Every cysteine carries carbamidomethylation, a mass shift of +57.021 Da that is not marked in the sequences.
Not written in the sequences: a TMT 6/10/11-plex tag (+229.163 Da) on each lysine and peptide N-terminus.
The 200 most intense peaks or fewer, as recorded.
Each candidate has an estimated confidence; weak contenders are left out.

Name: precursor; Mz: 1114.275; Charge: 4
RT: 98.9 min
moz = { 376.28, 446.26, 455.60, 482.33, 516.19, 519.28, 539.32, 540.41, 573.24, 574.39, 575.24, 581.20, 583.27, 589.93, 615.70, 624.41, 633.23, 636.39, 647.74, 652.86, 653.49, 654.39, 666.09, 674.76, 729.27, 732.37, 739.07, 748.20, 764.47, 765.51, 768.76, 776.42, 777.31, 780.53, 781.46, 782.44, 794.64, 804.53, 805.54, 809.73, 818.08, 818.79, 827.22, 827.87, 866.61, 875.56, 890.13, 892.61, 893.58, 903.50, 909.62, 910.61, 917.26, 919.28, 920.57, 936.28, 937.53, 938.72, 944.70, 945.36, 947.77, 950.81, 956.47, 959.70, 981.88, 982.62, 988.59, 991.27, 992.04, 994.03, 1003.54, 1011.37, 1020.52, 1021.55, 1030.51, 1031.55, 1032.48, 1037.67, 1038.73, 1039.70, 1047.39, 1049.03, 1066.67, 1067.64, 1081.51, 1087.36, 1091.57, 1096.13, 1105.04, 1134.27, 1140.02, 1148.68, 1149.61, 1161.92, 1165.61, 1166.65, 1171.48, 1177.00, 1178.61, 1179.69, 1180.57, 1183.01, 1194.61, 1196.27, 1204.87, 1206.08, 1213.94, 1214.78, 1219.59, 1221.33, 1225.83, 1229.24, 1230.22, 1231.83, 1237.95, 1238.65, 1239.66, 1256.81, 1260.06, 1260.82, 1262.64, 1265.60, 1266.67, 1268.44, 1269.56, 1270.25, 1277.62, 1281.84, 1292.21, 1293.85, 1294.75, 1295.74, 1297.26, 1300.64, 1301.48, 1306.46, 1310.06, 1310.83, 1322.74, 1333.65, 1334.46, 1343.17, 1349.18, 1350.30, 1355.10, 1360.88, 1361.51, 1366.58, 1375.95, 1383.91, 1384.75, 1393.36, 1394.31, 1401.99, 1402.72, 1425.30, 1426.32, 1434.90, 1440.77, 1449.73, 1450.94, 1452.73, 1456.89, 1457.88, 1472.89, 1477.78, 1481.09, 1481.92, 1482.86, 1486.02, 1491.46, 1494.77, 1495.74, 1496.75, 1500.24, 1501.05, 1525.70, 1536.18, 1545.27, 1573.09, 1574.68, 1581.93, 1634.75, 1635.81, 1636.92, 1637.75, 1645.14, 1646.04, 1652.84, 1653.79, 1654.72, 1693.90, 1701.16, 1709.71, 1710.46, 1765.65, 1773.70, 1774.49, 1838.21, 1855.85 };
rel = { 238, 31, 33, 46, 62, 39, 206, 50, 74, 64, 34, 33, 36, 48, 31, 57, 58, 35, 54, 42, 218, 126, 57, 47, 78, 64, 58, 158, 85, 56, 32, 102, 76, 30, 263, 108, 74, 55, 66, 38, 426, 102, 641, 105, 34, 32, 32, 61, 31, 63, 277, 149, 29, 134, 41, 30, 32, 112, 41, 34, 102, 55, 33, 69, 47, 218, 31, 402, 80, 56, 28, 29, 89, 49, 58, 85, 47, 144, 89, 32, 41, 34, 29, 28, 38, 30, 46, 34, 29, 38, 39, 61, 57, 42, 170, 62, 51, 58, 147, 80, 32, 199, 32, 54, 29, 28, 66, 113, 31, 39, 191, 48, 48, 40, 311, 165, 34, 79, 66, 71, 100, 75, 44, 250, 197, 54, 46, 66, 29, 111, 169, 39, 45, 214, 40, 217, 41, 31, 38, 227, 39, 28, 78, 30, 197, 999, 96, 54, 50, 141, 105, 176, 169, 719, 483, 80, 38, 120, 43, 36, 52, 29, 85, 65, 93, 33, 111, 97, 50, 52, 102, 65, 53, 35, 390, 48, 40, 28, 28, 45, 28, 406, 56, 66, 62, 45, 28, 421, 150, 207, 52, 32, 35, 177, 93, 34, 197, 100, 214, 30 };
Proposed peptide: HDSYGNQFSTQGTPSGSPFPSQQTTMYQQQQQNYK (0.99)
PTMs: only the fixed ones | Calculated mass: 4453.0711 Da | From protein: AT-rich interactive domain-containing protein 1A (ARID1A, O14497) | Protein positions: 1336-1370
Peak identities:
376.28 → y1 +K
539.32 → y2 +Y
653.49 → y3 +N
781.46 → y4 +Q
909.62 → y5 +Q
1037.67 → y6 +Q
1165.61 → y7 +Q
1456.89 → y9 +YQ
1237.95 → y18^2
1401.99 → y22^2
1481.09 → y24^2 +GT
482.33 → b2 +HD
732.37 → b4 +SY
903.50 → b6 +GN
1031.55 → b7 +Q
1178.61 → b8 +F
1265.60 → b9 +S
1366.58 → b10 +T
1494.77 → b11 +Q
748.20 → b11^2
776.42 → b12^2 +G
1652.84 → b13 +T
827.22 → b13^2
919.28 → b15^2 +PS
947.77 → b16^2 +G
991.27 → b17^2 +S
1383.91 → b24^2
1709.71 → b29^2
1773.70 → b30^2 +Q
764.47 → y4-NH3
1020.52 → y6-NH3
1300.64 → y20-H2O^2
1634.75 → b13-H2O
818.08 → b13-H2O^2
540.41 → y2 M+1
782.44 → y4 M+1
910.61 → y5 M+1
1021.55 → y6-NH3 M+1
1032.48 → b7 M+1
1038.73 → y6 M+1
1166.65 → y7 M+1
1179.69 → b8 M+1
1266.67 → b9 M+1
1457.88 → y9 M+1
1495.74 → b11 M+1

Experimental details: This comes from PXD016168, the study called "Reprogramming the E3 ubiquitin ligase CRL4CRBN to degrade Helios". Sampled organism(s): Homo sapiens. Sample conditions: run type: fraction series; strain: Jurkat; material: cells; health: T-cell acute lymphoblastic leukemia cell line; time: 4 hours; tmt channels: vehicle (DMSO) x3, ALV1 1 µM, ALV2 1 µM; fraction: 12. Protease: trypsin. How were the spectra acquired? On Orbitrap Fusion Lumos, using CID. Low-resolution MS/MS; allow 0.5 m/z on fragment masses.